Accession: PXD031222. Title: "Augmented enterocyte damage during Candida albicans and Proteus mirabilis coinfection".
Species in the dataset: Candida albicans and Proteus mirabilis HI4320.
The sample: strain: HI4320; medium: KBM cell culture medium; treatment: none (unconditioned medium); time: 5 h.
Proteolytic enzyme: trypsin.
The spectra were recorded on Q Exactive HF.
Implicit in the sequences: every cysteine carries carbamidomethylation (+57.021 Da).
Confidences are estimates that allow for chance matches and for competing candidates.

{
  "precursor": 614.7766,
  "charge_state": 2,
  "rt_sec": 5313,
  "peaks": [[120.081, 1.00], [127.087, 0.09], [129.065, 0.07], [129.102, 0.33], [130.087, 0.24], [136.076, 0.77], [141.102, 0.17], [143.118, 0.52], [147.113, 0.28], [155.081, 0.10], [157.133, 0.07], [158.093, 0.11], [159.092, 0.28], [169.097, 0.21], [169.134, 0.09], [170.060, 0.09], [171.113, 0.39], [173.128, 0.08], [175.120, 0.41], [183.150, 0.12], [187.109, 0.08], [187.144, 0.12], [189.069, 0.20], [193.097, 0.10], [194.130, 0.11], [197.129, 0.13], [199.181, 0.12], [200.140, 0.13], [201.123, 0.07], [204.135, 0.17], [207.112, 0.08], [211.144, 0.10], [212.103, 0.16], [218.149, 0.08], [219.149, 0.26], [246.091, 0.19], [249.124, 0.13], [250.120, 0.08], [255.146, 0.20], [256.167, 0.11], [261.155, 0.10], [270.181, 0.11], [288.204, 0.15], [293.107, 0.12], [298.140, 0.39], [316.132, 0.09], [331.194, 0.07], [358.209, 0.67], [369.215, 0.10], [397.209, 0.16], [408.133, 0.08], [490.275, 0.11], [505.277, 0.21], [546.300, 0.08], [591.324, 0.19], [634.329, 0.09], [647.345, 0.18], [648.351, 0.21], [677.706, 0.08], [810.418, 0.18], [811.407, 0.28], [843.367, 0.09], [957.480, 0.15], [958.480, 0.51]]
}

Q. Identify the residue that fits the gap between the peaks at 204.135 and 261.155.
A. Observed 57.020, residue mass 57.021, matched to glycine (G).

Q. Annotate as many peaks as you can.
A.
mz,ion
120.08,F immonium
136.08,Y immonium
358.21,y4
129.10,y1-H2O
147.11,y1
159.09,W immonium
130.09,y1-NH3
505.28,y5
189.07,b2
246.09,b3
204.14,y2
212.10,int PGG
261.16,y3
187.11,y2-NH3

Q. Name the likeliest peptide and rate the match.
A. MGGYWEFPGGK - 0.99

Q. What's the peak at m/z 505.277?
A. The annotation at m/z 505.277 is y5, which stands for the last 5 residues (FPGGK), charge 1+.